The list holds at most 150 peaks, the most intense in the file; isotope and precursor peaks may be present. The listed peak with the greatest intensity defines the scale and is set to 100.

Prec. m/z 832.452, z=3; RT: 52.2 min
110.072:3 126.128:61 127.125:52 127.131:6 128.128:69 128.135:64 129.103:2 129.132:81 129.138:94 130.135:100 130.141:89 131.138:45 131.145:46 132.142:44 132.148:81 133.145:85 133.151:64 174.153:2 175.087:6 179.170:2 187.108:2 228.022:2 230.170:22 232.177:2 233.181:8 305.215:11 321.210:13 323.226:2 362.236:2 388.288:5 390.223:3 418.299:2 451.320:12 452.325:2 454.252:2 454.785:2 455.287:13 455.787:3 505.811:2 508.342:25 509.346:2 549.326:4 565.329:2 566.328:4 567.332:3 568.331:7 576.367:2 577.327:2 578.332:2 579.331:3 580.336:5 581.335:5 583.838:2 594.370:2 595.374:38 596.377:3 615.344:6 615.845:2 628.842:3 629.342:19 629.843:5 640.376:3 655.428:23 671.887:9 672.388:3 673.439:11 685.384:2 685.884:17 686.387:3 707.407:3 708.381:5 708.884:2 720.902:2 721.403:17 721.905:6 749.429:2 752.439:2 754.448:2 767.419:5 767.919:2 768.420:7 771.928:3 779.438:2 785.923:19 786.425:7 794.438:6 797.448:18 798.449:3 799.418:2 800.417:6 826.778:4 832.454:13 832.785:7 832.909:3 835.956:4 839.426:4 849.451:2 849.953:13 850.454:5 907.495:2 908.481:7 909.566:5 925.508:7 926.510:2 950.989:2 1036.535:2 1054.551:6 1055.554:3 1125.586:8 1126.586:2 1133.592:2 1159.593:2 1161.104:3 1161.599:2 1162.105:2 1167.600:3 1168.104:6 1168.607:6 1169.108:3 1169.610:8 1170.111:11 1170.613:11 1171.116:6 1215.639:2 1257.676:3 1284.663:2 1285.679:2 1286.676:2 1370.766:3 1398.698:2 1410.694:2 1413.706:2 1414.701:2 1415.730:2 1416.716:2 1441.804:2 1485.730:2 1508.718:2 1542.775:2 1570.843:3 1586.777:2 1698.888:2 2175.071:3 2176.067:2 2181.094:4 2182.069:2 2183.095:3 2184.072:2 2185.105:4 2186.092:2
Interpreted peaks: 451.32 (y1 +K[+304.2071]); 508.34 (y2 +G); 595.37 (y3 +S); 797.45 (y4 +W[+15.9949]); 925.51 (y5 +Q); 1054.55 (y6 +E); 1125.59 (y7 +A); 1398.70 (y9 +C[+57.0215]L); 1485.73 (y10 +S); 1586.78 (y11 +T); 362.24 (b1 +[+304.2071]-G); 909.57 (b3 +K[+304.2071]D); 455.29 (b3²⁺); 505.81 (b4²⁺ +T); 549.33 (b5²⁺ +S); 1257.68 (b6 +C[+57.0215]); 629.34 (b6²⁺); 1370.77 (b7 +L); 685.88 (b7²⁺); 1441.80 (b8 +A); 721.40 (b8²⁺); 1570.84 (b9 +E); 785.92 (b9²⁺); 1698.89 (b10 +Q); 849.95 (b10²⁺); 950.99 (b11²⁺ +W[+15.9949]); 779.44 (y4-H2O); 390.22 (y4-H2O²⁺); 907.50 (y5-H2O); 908.48 (y5-NH3); 454.25 (y5-H2O²⁺); 1036.54 (y6-H2O); 826.78 (precursor-NH3³⁺); 832.45 (precursor³⁺); 305.22 (cleaved tag); 126.13 (reporter ion); 127.13 (reporter ion); 127.13 (reporter ion); 128.13 (reporter ion); 128.14 (reporter ion); 129.13 (reporter ion); 129.14 (reporter ion); 130.14 (reporter ion); 130.14 (reporter ion); 131.14 (reporter ion); 131.15 (reporter ion); 132.14 (reporter ion); 132.15 (reporter ion); 133.15 (reporter ion); 133.15 (reporter ion); 452.33 (y1 13C); 455.79 (b3²⁺ 13C); 509.35 (y2 13C); 596.38 (y3 13C); 629.84 (b6²⁺ 13C); 686.39 (b7²⁺ 13C); 721.91 (b8²⁺ 13C); 786.43 (b9²⁺ 13C); 798.45 (y4 13C); 832.79 (precursor³⁺ 13C); 850.45 (b10²⁺ 13C); 926.51 (y5 13C); 1055.55 (y6 13C); 1126.59 (y7 13C)
Sequence: [+304.2071]-GK[+304.2071]DTSC[+57.0215]LAEQW[+15.9949]SGK[+304.2071] (confidence 0.90)
Mods: a TMTpro tag on the N-terminus, a TMTpro tag on K2, carbamidomethylation on C6, oxidation on W11 and a TMTpro tag on K14 | Calculated monoisotopic mass: 2494.3308 Da | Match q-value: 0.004 | Protein: Protein canopy homolog 3 (CNPY3, Q9BT09) | Protein positions: 201-214 | Protein's organism: Homo sapiens

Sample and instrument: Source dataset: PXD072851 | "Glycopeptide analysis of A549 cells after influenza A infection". Conditions of this sample: organism: Homo sapiens; influenza A virus; strain: A549; material: cells; fraction: F13. Proteolysis was carried out with trypsin. Fragmentation method: HCD.